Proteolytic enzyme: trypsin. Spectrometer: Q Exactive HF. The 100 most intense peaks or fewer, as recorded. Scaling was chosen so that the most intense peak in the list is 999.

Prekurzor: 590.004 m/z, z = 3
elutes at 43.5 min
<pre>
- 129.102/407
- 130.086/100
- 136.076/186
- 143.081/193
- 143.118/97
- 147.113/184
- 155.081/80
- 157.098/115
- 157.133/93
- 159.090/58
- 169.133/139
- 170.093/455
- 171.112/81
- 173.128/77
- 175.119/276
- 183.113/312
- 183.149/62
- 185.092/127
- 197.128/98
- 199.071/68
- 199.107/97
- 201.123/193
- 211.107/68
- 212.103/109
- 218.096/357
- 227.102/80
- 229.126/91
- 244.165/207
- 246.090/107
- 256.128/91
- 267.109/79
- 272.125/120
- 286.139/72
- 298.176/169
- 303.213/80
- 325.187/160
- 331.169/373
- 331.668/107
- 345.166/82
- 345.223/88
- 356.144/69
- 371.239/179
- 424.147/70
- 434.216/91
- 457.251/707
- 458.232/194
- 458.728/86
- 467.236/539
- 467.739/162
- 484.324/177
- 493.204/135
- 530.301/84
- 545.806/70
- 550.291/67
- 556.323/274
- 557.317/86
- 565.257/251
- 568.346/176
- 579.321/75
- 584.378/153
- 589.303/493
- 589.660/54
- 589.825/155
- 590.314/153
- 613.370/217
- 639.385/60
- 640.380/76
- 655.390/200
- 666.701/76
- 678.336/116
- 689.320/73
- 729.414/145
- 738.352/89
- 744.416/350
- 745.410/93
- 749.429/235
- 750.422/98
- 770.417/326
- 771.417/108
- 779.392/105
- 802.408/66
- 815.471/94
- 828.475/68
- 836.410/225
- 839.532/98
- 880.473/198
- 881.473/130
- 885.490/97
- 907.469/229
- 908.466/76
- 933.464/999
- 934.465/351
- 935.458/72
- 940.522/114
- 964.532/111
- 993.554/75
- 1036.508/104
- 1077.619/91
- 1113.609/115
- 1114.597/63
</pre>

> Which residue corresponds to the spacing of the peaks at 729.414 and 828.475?
It works out to 99.061, which fits valine (V) (residue mass 99.068).

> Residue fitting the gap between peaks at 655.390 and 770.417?
The interval measures 115.027 and matches aspartate (D), residue mass 115.027.

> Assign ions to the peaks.
y1 175.119, y4 457.251, y4(2+) 229.126, y5 556.323, y6 655.390, y7 770.417, y9 940.522, b7 729.414, b8 828.475, b9 885.490, b11 1113.609, b11(2+) 557.317, y7 iso1 771.417

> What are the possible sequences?
VKETTGIVGLDVVPNAR
Assignment confidence: 0.85

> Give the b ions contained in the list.
b7, b8, b9 and b11.

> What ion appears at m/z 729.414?
m/z: 729.414 | Ion: b7 | Description: the first 7 residues (VKETTGI), charge 1+

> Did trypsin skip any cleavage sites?
1, namely after K2.

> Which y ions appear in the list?
y1, y4, y5, y6, y7 and y9.